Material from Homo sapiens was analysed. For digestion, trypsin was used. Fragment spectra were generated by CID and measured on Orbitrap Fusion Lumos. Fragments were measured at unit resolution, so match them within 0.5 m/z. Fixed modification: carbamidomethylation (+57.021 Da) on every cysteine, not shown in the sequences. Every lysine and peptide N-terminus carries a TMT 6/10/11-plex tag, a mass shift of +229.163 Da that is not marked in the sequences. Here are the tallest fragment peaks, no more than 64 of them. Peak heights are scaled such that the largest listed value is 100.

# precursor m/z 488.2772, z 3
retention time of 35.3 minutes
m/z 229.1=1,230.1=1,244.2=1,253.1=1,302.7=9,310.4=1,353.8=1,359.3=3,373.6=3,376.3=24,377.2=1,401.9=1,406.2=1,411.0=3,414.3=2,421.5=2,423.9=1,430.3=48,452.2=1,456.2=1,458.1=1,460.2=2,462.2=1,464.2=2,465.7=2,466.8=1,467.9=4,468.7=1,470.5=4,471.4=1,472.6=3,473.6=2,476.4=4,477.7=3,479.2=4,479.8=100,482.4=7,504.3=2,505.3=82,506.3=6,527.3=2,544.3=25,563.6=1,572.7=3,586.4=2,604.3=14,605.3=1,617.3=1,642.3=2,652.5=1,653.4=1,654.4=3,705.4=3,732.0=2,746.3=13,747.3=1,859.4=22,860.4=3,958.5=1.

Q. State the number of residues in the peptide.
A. The peptide is 9 residues long.

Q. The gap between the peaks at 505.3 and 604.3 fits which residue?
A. The interval measures 99.0 and matches valine (V), residue mass 99.1.

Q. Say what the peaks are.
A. 376.3: y1 +K | 505.3: y2 +E | 604.3: y3 +V | 302.7: y3++ | 746.3: b5 | 373.6: b5++ | 859.4: b6 +L | 430.3: b6++ | 479.8: b7++ +V | 544.3: b8++ +E | 482.4: precursor-H2O+++ | 377.2: y1 iso1 | 506.3: y2 iso1 | 605.3: y3 iso1 | 747.3: b5 iso1 | 860.4: b6 iso1

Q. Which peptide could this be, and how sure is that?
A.
#1 NGSEELVEK (very high, 99%)